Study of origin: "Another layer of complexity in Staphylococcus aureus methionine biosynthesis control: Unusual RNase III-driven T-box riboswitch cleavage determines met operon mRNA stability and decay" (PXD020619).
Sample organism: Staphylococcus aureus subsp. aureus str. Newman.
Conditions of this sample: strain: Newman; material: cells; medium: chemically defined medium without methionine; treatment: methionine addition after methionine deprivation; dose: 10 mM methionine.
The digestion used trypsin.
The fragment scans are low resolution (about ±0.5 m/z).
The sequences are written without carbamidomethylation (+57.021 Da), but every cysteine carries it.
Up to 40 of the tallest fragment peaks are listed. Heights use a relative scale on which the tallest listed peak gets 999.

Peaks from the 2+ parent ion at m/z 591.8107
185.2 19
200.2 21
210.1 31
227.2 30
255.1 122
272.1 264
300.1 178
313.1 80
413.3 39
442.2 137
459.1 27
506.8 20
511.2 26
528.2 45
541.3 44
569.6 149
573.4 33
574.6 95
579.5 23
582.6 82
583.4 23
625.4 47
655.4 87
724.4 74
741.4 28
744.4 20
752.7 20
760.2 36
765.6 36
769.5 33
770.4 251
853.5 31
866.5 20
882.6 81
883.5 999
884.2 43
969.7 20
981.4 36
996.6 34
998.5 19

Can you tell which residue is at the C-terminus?
Arginine, R.

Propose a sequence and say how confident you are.
WILDNVEGAR[Label:13C(6)15N(4)]
Match confidence: confident

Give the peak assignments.
mz,ion
883.5,y8
272.1,a2
770.4,y7
300.1,b2
442.2,y4
655.4,y6
582.6,parent-H2O^2+
313.1,y3
724.4,b6-NH3
625.4,b5-NH3
528.2,b4
541.3,y5
413.3,b3
981.4,b9-NH3
996.6,y9
853.5,b7-NH3
741.4,b6
511.2,b4-NH3
866.5,y8-NH3
185.2,y1
998.5,b9

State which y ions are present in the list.
y1, y3, y4, y5, y6, y7, y8 and y9.

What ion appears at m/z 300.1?
m/z 300.1 is b2: the first 2 residues (WI), charge 1+.

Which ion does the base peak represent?
Ion: y8. m/z: 883.5. Corresponds to the last 8 residues (LDNVEGAR), charge 1+.

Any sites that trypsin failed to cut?
None.